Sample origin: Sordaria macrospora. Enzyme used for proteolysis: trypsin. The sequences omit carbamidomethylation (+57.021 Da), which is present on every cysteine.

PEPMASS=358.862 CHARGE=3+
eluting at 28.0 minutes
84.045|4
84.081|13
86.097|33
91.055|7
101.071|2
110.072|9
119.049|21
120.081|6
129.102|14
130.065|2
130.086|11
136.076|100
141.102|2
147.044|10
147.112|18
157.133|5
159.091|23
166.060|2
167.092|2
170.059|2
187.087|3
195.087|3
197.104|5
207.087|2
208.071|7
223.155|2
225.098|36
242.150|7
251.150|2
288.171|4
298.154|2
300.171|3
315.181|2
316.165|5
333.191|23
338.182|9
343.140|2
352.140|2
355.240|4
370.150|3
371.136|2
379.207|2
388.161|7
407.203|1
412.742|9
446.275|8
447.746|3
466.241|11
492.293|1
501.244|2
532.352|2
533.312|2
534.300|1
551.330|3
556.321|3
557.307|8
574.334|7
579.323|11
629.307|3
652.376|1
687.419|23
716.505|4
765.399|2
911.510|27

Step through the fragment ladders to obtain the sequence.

The 3+ precursor at m/z 358.862 corresponds to a neutral mass of 1073.564 Da.

y-ion ladder, read starting at the C-terminus, from H2O plus a proton (19.018):
y1 147.112: +128.094 = K
y2 333.191: +186.079 = W
y3 446.275: +113.084 = L/I
y4 574.334: +128.059 = Q
y5 687.419: +113.085 = L/I
y7 911.510: +224.091 = possibly H + S
From: last y ion; to: whole peptide (MH+); difference: 163.06 = Y

The b series is read from the N-terminus and starts from a proton (1.007):
b? 388.161: +387.154 = an unread stretch
b? 501.244: +113.083 = L/I
b? 629.307: +128.063 = Q
Step from the final b ion to the whole peptide (MH+ - H2O): 427.25 = an unread stretch

Result: Y[224.091]LQLWK, incomplete where a mass is shown. Leu and Ile weigh the same, so both are written L.

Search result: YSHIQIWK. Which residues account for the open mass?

224.091: SH, 224.091 by calculation
Its calculated mass is 1073.566 Da, and the precursor gives 1073.564.

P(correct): 99%
Fragment assignments: 84.045 [imm. Q-NH3] | 84.081 [imm. K-NH3] | 86.097 [imm. L/I] | 101.071 [imm. Q] | 110.072 [imm. H] | 129.102 [y1-H2O] | 130.086 [y1-NH3] | 136.076 [imm. Y] | 147.112 [y1] | 159.091 [imm. W] | 197.104 [internal SH-CO] | 207.087 [internal SH-H2O] | 223.155 [internal HI-CO] | 225.098 [internal SH] | 242.150 [internal IQ] | 251.150 [internal HI] | 300.171 [internal IW] | 315.181 [y2-H2O] | 316.165 [y2-NH3] | 333.191 [y2] | 338.182 [internal SHI] | 370.150 [b3-H2O] | 379.207 [internal HIQ] | 388.161 [b3] | 412.742 [y6^2+] | 446.275 [y3] | 447.746 [y7-NH3^2+] | 466.241 [internal SHIQ] | 492.293 [internal HIQI] | 501.244 [b4] | 556.321 [y4-H2O] | 557.307 [y4-NH3] | 574.334 [y4] | 629.307 [b5] | 687.419 [y5] | 911.510 [y7]